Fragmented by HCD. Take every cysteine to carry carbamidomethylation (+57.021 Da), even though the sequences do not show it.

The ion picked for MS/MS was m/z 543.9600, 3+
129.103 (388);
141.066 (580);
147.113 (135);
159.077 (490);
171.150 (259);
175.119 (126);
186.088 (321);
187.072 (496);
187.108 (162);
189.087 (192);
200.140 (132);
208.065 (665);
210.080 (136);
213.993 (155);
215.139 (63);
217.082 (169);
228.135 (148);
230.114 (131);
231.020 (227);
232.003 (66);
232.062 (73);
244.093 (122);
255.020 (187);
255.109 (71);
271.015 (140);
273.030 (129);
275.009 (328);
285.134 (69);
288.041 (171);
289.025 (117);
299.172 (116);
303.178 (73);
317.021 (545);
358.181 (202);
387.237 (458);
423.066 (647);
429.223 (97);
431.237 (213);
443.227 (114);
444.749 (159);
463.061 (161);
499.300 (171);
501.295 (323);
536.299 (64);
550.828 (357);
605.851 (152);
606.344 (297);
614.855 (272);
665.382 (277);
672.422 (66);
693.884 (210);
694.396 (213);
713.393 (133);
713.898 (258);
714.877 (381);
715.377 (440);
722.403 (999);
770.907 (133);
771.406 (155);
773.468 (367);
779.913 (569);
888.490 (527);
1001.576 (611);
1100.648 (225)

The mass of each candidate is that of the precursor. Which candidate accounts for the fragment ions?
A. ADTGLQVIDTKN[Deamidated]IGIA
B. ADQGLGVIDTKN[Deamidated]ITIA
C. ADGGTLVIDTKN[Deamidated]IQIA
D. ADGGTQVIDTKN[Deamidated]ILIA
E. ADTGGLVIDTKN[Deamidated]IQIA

Result: D, ADGGTQVIDTKN[Deamidated]ILIA.

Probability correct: 0.90
Explained peaks: 159.077 -> a2, 187.072 -> b2, 244.093 -> b3, 387.237 -> y7^2+, 444.749 -> y8^2+, 501.295 -> y9^2+, 550.828 -> y10^2+, 605.851 -> y11-H2O^2+, 606.344 -> y11-NH3^2+, 614.855 -> y11^2+, 665.382 -> y12^2+, 672.422 -> y6, 693.884 -> y13^2+, 713.393 -> y14-H2O^2+, 713.898 -> y14-NH3^2+, 722.403 -> y14^2+, 770.907 -> b15^2+, 771.406 -> y15-NH3^2+, 773.468 -> y7, 779.913 -> y15^2+, 888.490 -> y8, 1001.576 -> y9, 1100.648 -> y10